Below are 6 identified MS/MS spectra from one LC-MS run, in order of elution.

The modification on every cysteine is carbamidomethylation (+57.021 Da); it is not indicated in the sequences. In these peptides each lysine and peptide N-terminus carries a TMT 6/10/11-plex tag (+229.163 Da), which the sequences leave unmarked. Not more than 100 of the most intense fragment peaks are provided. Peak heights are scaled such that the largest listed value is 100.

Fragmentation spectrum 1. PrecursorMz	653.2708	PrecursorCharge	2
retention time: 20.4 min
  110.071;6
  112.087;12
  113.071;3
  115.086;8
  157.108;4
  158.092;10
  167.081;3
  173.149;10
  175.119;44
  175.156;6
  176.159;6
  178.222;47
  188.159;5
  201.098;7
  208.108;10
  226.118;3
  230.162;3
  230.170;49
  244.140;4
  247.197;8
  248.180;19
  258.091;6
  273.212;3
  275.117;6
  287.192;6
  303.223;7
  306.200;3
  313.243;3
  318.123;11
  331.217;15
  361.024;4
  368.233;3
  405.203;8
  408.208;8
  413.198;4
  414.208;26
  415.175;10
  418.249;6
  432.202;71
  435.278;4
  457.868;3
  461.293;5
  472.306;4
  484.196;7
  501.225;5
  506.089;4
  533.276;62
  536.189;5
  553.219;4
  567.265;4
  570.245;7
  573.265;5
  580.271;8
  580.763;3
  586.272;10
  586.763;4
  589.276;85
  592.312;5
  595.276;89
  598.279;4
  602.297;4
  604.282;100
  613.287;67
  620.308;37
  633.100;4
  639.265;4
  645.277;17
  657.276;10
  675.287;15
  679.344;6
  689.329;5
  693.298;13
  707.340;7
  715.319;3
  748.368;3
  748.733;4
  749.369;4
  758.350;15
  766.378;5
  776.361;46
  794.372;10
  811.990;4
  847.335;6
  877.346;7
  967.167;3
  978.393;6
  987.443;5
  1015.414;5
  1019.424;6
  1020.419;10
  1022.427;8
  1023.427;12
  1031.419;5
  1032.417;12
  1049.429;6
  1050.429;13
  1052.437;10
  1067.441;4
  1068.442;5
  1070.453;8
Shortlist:
* TSDSSS[Phospho]PCR [0.99]
Peak labels: {"y(1)": 175.119, "y(3)": 432.202, "b(1)": 331.217, "b(2)": 418.249, "b(3)": 533.276, "b(4)": 620.308, "b(5)": 707.340, "y(1)-H2O": 157.108, "y(1)-NH3": 158.092, "y(2)-NH3": 318.123, "y(3)-NH3": 415.175, "y(4)-H3PO4": 501.225, "y(6)-H3PO4": 675.287, "y(8)-H3PO4": 877.346, "b(4)-H2O": 602.297, "b(5)-H2O": 689.329, "b(6)-H3PO4": 776.361, "a(1)": 303.223, "a(4)": 592.312, "a(5)": 679.344, "p-H3PO4 2+": 604.282, "Imm-R-NH3": 112.087, "tag ion": 230.170}

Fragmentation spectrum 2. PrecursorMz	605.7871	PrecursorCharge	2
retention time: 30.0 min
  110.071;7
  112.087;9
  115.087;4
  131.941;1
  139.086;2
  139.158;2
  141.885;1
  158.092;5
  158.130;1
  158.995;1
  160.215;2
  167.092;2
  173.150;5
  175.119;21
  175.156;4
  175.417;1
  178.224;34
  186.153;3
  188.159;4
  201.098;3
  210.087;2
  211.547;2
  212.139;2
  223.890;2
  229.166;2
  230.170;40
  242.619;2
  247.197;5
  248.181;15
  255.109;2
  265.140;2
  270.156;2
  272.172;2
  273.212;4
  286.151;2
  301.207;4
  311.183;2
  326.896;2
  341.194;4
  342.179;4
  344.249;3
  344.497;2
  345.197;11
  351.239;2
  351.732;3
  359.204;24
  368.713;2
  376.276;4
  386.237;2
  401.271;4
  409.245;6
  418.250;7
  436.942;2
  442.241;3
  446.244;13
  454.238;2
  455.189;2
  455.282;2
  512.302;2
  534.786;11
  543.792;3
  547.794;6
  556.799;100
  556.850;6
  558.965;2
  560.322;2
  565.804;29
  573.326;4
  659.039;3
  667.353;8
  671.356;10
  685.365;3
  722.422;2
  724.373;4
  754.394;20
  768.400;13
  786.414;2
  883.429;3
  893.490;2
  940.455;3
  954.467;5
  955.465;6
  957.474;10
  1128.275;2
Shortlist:
* DTPQT[Phospho]PSR [0.99]
From protein: Serine/arginine repetitive matrix protein 2 (Srrm2, Q8BTI8)
Species: Mus musculus
Peak labels: {"y(1)": 175.119, "y(3)": 359.204, "b(1)": 345.197, "b(2)": 446.244, "b(4)": 671.356, "y(1)-NH3": 158.092, "y(3)-H2O": 341.194, "y(3)-NH3": 342.179, "y(4)-H3PO4": 442.241, "y(6)-H3PO4": 667.353, "y(7)-H3PO4": 768.400, "b(5)-H3PO4": 754.394, "a(2)": 418.250, "p-H3PO4 2+": 556.799, "Imm-R-NH3": 112.087, "tag ion": 230.170}

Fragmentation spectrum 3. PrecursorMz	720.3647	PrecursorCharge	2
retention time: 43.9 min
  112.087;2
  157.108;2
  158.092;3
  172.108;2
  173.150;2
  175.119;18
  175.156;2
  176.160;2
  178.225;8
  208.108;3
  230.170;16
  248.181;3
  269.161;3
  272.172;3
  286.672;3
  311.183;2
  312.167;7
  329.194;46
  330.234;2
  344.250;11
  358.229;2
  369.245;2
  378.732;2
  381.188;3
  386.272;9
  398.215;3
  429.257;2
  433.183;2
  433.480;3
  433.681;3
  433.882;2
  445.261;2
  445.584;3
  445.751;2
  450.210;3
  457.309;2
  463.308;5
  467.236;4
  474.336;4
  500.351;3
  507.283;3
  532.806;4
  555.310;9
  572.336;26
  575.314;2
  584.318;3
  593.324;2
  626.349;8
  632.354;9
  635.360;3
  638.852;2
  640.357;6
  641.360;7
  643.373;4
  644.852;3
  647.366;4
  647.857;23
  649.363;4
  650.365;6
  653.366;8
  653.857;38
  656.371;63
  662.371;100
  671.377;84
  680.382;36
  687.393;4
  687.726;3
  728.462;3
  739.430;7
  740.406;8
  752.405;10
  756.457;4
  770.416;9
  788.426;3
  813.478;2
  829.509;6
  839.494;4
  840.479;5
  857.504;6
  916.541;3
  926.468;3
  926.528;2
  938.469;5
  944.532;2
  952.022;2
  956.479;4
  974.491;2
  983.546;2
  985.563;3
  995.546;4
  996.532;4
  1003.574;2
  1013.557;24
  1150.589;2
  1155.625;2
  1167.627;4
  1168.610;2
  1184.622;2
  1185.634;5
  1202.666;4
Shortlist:
* RADALTSS[Phospho]PGR [0.99]
From protein: DNA replication licensing factor MCM2 (Mcm2, P97310)
Species: Mus musculus
Peak labels: {"y(1)": 175.119, "y(3)": 329.194, "b(1)": 386.272, "b(2)": 457.309, "b(3)": 572.336, "b(4)": 643.373, "b(5)": 756.457, "b(5) 2+": 378.732, "b(6)": 857.504, "b(6) 2+": 429.257, "b(7)": 944.532, "y(1)-H2O": 157.108, "y(1)-NH3": 158.092, "y(3)-H2O": 311.183, "y(3)-NH3": 312.167, "y(4)-H3PO4": 398.215, "y(8)-H3PO4": 770.416, "y(10)-H3PO4": 956.479, "b(3)-NH3": 555.310, "b(4)-NH3": 626.349, "b(5)-NH3": 739.430, "b(6)-H2O": 839.494, "b(6)-NH3": 840.479, "b(7)-H2O": 926.528, "b(8)-H3PO4": 1013.557, "b(8)-H3PO4 2+": 507.283, "b(10)-H3PO4": 1167.627, "b(10)-H3PO4 2+": 584.318, "a(5)": 728.462, "a(6)": 829.509, "a(7)": 916.541, "p-H3PO4 2+": 671.377, "Imm-R-NH3": 112.087, "tag ion": 230.170}

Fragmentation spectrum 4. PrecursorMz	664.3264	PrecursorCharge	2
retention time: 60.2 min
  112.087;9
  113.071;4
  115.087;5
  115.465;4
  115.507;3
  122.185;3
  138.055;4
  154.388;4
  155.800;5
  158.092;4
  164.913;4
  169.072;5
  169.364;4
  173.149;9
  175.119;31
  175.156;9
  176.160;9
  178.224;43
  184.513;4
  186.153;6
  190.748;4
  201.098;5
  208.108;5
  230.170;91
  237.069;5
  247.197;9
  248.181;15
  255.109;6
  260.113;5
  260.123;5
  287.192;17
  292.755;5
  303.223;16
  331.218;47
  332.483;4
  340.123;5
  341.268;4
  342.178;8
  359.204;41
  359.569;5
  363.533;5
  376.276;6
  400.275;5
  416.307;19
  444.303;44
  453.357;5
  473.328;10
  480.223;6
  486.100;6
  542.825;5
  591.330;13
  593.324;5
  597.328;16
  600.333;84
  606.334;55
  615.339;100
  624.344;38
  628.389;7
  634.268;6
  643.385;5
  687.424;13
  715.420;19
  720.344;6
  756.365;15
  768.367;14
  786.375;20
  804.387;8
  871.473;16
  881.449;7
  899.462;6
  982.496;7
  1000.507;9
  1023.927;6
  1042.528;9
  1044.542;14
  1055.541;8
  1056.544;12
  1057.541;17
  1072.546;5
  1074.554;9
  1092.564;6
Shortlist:
* TLPSSSS[Phospho]PSR [0.90]
* TLPSSS[Phospho]SPSR [0.10]
The site of the modification is ambiguous.
From protein: AN1-type zinc finger protein 2B (Zfand2b, Q91X58)
Species: Mus musculus
Peak labels, taking the likeliest candidate: {"y(1)": 175.119, "y(3)": 359.204, "b(1)": 331.218, "b(2)": 444.303, "b(4)": 628.389, "b(5)": 715.420, "y(1)-NH3": 158.092, "y(3)-NH3": 342.178, "y(8)-H3PO4": 786.375, "y(9)-H3PO4": 899.462, "b(7)-H3PO4": 871.473, "a(1)": 303.223, "a(2)": 416.307, "a(5)": 687.424, "p-H3PO4 2+": 615.339, "Imm-R-NH3": 112.087, "tag ion": 230.170}

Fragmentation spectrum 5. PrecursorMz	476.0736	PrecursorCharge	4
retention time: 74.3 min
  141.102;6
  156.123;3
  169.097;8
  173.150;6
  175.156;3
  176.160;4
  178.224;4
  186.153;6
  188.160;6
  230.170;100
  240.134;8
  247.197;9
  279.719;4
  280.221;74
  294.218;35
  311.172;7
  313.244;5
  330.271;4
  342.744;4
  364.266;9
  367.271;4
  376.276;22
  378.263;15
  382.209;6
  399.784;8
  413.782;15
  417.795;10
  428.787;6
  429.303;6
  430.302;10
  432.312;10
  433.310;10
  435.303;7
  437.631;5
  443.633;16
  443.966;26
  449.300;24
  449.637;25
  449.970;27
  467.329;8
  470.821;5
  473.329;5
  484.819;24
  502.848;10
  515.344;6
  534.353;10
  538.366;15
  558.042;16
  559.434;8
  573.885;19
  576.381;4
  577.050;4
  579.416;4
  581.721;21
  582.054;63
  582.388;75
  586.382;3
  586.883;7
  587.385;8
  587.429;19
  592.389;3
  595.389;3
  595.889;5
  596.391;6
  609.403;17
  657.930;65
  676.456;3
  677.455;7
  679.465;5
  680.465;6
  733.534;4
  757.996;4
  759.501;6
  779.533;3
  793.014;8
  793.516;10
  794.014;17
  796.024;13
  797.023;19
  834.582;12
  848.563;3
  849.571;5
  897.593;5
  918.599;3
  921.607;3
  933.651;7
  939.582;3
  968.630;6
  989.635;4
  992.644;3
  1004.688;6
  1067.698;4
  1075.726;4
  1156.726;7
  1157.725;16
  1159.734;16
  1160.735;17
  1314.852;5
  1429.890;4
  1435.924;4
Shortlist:
* KPAAAAVTKK [0.99]
From protein: Histone H1.2 (H1-2, P15864)
Species: Mus musculus
Peak labels: {"y(1)": 376.276, "y(2)": 733.534, "y(2) 2+": 367.271, "y(3)": 834.582, "y(3) 2+": 417.795, "y(4)": 933.651, "y(4) 2+": 467.329, "y(5)": 1004.688, "y(5) 2+": 502.848, "y(6)": 1075.726, "y(6) 2+": 538.366, "y(7) 2+": 573.885, "y(8) 2+": 609.403, "y(9)": 1314.852, "y(9) 2+": 657.930, "b(1)": 587.429, "b(1) 2+": 294.218, "b(2) 2+": 342.744, "b(3) 2+": 378.263, "b(4) 2+": 413.782, "b(5)": 897.593, "b(5) 2+": 449.300, "b(6)": 968.630, "b(6) 2+": 484.819, "b(7)": 1067.698, "b(7) 2+": 534.353, "a(1)": 559.434, "int(PAA)": 240.134, "int(PAAA)": 311.172, "int(PAAAA)": 382.209, "tag ion": 230.170}

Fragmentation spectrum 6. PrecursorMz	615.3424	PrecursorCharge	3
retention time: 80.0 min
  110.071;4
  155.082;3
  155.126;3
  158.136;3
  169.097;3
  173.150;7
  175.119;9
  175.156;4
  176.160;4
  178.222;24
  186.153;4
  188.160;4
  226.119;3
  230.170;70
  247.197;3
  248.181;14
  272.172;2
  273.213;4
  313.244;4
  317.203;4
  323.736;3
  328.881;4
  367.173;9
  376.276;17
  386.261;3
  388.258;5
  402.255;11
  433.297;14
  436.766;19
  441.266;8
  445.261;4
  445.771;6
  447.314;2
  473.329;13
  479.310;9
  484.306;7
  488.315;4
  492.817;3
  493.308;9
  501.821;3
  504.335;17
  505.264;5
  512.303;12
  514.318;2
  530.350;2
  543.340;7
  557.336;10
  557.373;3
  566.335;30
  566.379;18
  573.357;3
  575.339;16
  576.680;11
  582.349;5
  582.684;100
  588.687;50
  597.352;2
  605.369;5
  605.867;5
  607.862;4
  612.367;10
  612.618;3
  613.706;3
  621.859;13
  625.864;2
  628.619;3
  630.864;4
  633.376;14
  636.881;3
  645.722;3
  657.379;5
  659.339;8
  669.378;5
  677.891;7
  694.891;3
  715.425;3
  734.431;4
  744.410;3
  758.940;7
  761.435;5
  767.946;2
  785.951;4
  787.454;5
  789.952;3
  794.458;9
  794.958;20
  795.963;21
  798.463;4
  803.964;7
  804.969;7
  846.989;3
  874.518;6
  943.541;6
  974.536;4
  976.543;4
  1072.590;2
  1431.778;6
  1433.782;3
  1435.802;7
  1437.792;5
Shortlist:
* SKES[Phospho]LQEAGK [0.99]
From protein: Monocarboxylate transporter 1 (Slc16a1, P53986)
Species: Mus musculus
Peak labels: {"y(1)": 376.276, "y(2)": 433.297, "y(3)": 504.335, "y(4)": 633.376, "y(5)": 761.435, "y(6)": 874.518, "b(1)": 317.203, "b(3) 2+": 402.255, "y(5)-NH3": 744.410, "y(7)-H3PO4": 943.541, "y(8)-H3PO4": 1072.590, "y(9)-H3PO4 2+": 715.425, "b(4)-H3PO4 2+": 436.766, "b(5)-H3PO4 2+": 493.308, "b(6)-H3PO4 2+": 557.336, "b(7)-H3PO4 2+": 621.859, "b(8)-H3PO4 2+": 657.379, "p-H3PO4 3+": 582.684, "tag ion": 230.170}

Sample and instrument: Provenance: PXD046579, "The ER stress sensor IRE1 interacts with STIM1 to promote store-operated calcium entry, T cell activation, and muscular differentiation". This sample is of Mus musculus origin. The sample: strain: mouse embryonic fibroblasts; material: cells; medium: 25 mM glucose medium; extract: Fe-NTA phosphopeptide enrichment; mixed genotypes: IRE1 knockout and IRE1 knockout with IRE1-HA re-expression. Digestion of the proteins employed trypsin. Which instrument and fragmentation? Orbitrap Fusion Lumos and HCD.